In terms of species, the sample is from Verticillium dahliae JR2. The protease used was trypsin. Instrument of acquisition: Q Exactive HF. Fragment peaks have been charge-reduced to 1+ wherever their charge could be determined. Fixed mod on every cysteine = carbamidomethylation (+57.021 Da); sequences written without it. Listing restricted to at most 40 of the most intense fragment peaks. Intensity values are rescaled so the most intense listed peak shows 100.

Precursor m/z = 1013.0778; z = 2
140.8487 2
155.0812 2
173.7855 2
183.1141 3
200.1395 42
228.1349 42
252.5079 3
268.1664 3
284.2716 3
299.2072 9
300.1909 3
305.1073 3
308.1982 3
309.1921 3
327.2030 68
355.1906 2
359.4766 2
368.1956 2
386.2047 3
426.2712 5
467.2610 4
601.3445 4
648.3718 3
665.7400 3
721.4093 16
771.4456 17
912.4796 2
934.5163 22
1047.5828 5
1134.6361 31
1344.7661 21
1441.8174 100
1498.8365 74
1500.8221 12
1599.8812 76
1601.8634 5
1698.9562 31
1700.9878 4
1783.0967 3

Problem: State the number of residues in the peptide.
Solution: It contains 19 residues.

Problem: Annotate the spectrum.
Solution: {"int. GP": 155.0812, "a2": 200.1395, "b2": 228.1349, "a3": 299.2072, "int. VVT": 300.1909, "int. PPI": 308.1982, "b3-H2O": 309.1921, "b3": 327.2030, "b4": 426.2712, "y5": 601.3445, "y13++": 721.4093, "y7": 771.4456, "y8": 934.5163, "y9": 1047.5828, "y10": 1134.6361, "y12": 1344.7661, "y13": 1441.8174, "y14": 1498.8365, "y15": 1599.8812, "y16": 1698.9562}

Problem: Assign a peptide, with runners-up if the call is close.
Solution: NLVVTGPPISLYGLNAQLR
Assignment confidence: 99%
Not ruled out: none close

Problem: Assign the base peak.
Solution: Ion: y13. m/z: 1441.8174. Corresponds to the last 13 residues (PPISLYGLNAQLR), charge 1+.

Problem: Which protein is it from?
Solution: Fatty acid synthase subunit beta (VDGE_00631, A0A444S966), residues 440 to 458 (not unique: other genes encoding it, 1).